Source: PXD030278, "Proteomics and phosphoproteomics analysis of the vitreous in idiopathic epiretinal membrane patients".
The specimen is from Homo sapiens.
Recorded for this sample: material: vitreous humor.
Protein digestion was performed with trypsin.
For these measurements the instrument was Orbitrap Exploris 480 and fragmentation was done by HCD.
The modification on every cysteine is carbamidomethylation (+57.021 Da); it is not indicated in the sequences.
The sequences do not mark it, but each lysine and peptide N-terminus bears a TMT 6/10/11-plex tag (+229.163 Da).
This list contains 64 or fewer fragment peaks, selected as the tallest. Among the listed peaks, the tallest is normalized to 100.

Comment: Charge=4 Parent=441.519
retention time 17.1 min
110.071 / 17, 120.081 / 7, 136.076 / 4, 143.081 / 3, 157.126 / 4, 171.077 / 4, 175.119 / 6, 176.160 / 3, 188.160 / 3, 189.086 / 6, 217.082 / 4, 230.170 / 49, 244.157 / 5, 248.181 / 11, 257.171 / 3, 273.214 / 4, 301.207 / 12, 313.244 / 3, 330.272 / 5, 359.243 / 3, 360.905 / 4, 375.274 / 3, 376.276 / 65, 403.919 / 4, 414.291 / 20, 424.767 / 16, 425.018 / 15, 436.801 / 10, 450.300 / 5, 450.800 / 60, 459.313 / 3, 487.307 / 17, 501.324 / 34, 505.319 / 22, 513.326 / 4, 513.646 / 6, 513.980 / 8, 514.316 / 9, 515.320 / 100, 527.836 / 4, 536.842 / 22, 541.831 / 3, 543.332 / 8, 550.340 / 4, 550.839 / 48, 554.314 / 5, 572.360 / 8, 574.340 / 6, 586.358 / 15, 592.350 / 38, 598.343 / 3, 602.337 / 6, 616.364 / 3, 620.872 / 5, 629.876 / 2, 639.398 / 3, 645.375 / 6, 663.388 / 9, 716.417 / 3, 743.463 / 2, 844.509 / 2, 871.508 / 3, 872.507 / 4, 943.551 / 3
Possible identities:
1. ALEKEAASEK, 99%
Modifications: only the fixed ones; Intensity explained: 66%; Bonds covered: 9 of 9; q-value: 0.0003; Protein's organism: Homo sapiens; Order taken from the database: none
Ions assigned:
mz,ion
376.276,y1
505.319,y2
592.350,y3
663.388,y4
301.207,b1
414.291,b2
543.332,b3
450.800,b4++
515.320,b5++
550.839,b6++
586.358,b7++
629.876,b8++
487.307,y2-H2O
244.157,y2-H2O++
574.340,y3-H2O
645.375,y4-H2O
716.417,y5-H2O
541.831,b6-H2O++
620.872,b8-H2O++
273.214,a1
143.081,int(AA)
189.086,int(SE-CO)
217.082,int(SE)
230.170,tag ion